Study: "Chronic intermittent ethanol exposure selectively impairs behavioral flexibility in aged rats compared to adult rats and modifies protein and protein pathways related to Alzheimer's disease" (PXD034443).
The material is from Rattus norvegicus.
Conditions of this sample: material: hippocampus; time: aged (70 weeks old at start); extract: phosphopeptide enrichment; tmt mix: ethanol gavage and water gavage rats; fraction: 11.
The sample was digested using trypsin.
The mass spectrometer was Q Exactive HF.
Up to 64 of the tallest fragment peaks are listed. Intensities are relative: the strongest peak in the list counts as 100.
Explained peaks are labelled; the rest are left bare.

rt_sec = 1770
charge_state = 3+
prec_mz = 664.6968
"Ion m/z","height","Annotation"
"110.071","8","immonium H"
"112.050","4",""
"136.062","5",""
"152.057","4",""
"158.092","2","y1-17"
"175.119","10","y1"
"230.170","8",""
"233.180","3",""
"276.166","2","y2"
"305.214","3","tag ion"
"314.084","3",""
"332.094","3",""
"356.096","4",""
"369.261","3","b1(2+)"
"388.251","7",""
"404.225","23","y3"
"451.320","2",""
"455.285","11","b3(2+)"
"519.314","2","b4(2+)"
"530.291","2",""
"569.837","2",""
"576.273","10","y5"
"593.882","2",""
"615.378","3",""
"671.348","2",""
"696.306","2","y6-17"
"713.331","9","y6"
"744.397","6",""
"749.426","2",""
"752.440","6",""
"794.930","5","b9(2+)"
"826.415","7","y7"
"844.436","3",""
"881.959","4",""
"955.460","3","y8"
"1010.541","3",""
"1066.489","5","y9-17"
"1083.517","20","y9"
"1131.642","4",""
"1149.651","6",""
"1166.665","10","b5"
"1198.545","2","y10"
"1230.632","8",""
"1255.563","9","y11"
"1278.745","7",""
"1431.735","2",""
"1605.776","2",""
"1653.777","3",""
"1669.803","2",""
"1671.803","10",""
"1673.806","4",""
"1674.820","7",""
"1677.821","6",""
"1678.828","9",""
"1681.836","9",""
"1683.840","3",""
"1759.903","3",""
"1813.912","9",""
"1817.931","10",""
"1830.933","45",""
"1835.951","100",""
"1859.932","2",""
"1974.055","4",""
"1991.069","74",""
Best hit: [TMTpro]-K[TMTpro]GDQELHGDQTR [99%]
Mods: a TMTpro tag on the N-terminus and a TMTpro tag on K1; Chemical formula: C71[13C]14H140N22[15N]4O28; Calculated monoisotopic mass: 1991.0681 Da; Precursor error: +0.2 ppm; Matched intensity: 26%; Backbone bonds with an ion: 10 of 11; Protein: Cell adhesion molecule 3 (Cadm3, Q1WIM3); Location: 165-176; Taxon: Rattus norvegicus; Observed mass: 1991.069 Da